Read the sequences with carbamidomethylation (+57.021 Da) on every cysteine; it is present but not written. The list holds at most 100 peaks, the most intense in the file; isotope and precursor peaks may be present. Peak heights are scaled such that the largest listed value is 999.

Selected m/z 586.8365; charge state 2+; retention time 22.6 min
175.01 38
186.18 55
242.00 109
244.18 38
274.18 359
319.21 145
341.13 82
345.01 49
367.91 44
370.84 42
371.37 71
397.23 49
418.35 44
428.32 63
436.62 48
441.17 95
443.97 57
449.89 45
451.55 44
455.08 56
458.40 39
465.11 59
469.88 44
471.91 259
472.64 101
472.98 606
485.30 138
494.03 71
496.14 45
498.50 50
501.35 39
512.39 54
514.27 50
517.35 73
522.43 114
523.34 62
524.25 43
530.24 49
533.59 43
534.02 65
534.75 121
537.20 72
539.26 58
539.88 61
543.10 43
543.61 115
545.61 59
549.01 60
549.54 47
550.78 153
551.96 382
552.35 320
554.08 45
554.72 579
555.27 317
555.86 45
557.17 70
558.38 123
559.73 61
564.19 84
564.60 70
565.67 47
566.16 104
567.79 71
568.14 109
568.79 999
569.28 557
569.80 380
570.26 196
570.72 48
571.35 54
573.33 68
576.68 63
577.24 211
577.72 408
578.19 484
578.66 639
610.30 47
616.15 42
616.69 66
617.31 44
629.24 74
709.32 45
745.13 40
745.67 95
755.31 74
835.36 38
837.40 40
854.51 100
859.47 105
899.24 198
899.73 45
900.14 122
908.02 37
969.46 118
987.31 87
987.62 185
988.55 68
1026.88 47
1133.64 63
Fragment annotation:
b2 186.18
y3 319.21
y4 418.35
b4 428.32
y9-18^2 485.30
y5 517.35
b5-18 539.26
b5 557.17
y10^2 558.38
parent-18^2 578.19
parent-17^2 578.66
y7 745.67
b7 755.31
b8-17 837.40
b8 854.51
y8 859.47
y9-18 969.46
y9 987.62
y9 iso1 988.55
Peptide call: GKQNEVVVATK
Confidence: almost certain
Modifications: none
Molecular formula: C50H89N15O17
Calculated mass: 1171.6561 Da
Mass error: +2.0 ppm
Matched intensity: 21%
Observed mass: 1171.658 Da
Residues the ladder does not order: A9-K11

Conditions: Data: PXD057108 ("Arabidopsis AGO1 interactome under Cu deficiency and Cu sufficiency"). The sample was prepared from Arabidopsis thaliana. Seedlings grown 12 days on Cu-sufficient or Cu-deficient plates; TST-AGO1 complexes purified on Strep-Tactin XT; short SDS-PAGE, in-gel trypsin digestion, C18 desalting; nanoLC C18 60 min gradient, Orbitrap Fusion positive DDA Top50 with CID ion-trap MS/MS. Sample conditions: strain: Col-0; material: seedlings; time: 12 days growth; extract: Strep-Tactin affinity purification of TST-AGO1 complexes. The digesting enzyme was trypsin. Recorded with CID fragmentation (instrument: Orbitrap Fusion). Fragment masses are of low resolution, good to about 0.5 m/z.